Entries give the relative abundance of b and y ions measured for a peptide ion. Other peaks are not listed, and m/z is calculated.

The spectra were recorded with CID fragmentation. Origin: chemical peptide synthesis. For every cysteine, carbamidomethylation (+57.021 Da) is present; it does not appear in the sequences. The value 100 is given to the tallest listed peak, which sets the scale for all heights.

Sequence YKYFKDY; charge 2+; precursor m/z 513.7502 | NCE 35
1. 182.081 4 (y1)
2. 286.639 1 (y4++)
3. 292.166 30 (b2)
4. 297.108 7 (y2)
5. 365.700 2 (b5++)
6. 368.171 1 (y5++)
7. 423.213 17 (b6++)
8. 425.203 23 (y3)
9. 432.219 17 (y6++)
10. 455.229 15 (b3)
11. 572.271 20 (y4)
12. 602.297 4 (b4)
13. 730.392 9 (b5)
14. 735.335 100 (y5)
15. 845.419 7 (b6)
16. 863.430 7 (y6)

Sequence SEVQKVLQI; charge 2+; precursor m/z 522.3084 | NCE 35
1. 217.082 29 (b2)
2. 260.160 24 (y2)
3. 316.150 17 (b3)
4. 373.245 19 (y3)
5. 392.732 4 (b7++)
6. 414.271 43 (y7++)
7. 444.209 16 (b4)
8. 456.761 100 (b8++)
9. 472.313 11 (y4)
10. 572.304 15 (b5)
11. 600.408 22 (y5)
12. 671.372 27 (b6)
13. 728.466 31 (y6)
14. 784.456 79 (b7)
15. 827.535 37 (y7)
16. 912.515 24 (b8)

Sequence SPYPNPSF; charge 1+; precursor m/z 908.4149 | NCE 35
1. 348.155 5 (b3)
2. 350.171 46 (y3)
3. 445.208 2 (b4)
4. 464.214 6 (y4)
5. 559.251 28 (b5)
6. 561.267 100 (y5)
7. 656.304 2 (b6)
8. 724.330 75 (y6)
9. 743.336 7 (b7)
10. 821.383 3 (y7)

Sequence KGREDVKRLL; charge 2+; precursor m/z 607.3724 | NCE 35
1. 186.124 2 (b2)
2. 245.186 1 (y2)
3. 314.729 1 (y5++)
4. 342.225 5 (b3)
5. 343.185 1 (b6++)
6. 372.242 1 (y6++)
7. 401.287 7 (y3)
8. 407.233 3 (b7++)
9. 436.764 2 (y7++)
10. 471.267 12 (b4)
11. 485.283 39 (b8++)
12. 514.814 11 (y8++)
13. 529.382 6 (y4)
14. 541.825 100 (b9++)
15. 543.325 14 (y9++)
16. 586.294 61 (b5)
17. 628.450 58 (y5)
18. 685.363 5 (b6)
19. 743.477 10 (y6)
20. 813.458 9 (b7)
21. 872.520 11 (y7)
22. 969.559 3 (b8)
23. 1028.621 3 (y8)
24. 1082.643 3 (b9)
25. 1085.643 2 (y9)

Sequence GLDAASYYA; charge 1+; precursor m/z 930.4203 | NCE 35
1. 357.177 1 (b4)
2. 428.214 5 (b5)
3. 503.214 2 (y4)
4. 515.246 7 (b6)
5. 574.251 5 (y5)
6. 645.288 4 (y6)
7. 678.309 40 (b7)
8. 841.373 100 (b8)

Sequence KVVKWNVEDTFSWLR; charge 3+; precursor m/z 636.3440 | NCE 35
1. 228.171 2 (b2)
2. 288.203 5 (y2)
3. 327.239 13 (b3)
4. 354.695 3 (y5++)
5. 405.219 7 (y6++)
6. 427.766 6 (b7++)
7. 455.334 4 (b4)
8. 474.282 18 (y3)
9. 492.287 11 (b8++)
10. 527.254 2 (y8++)
11. 549.801 18 (b9++)
12. 561.314 60 (y4)
13. 600.325 12 (b10++)
14. 641.413 2 (b5)
15. 673.859 14 (b11++)
16. 708.383 46 (y5)
17. 717.375 6 (b12++)
18. 726.849 5 (y11++)
19. 755.456 4 (b6)
20. 790.896 18 (y12++)
21. 809.430 35 (y6)
22. 810.414 18 (b13++)
23. 840.431 62 (y13++)
24. 854.525 7 (b7)
25. 866.956 4 (b14++)
26. 889.965 100 (y14++)
27. 924.457 48 (y7)
28. 983.567 3 (b8)
29. 1053.500 28 (y8)
30. 1098.594 3 (b9)
31. 1152.568 3 (y9)
32. 1266.611 2 (y10)
33. 1452.691 3 (y11)

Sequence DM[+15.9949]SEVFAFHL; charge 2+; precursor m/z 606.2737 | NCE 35
1. 263.070 33 (b2)
2. 269.161 23 (y2)
3. 350.102 9 (b3)
4. 416.229 23 (y3)
5. 475.243 5 (y8++)
6. 479.144 25 (b4)
7. 487.266 55 (y4)
8. 540.726 44 (b9++)
9. 548.760 6 (y9++)
10. 578.213 52 (b5)
11. 634.335 100 (y5)
12. 725.281 26 (b6)
13. 733.403 62 (y6)
14. 796.318 15 (b7)
15. 862.446 23 (y7)
16. 943.387 21 (b8)
17. 949.478 94 (y8)
18. 1080.446 1 (b9)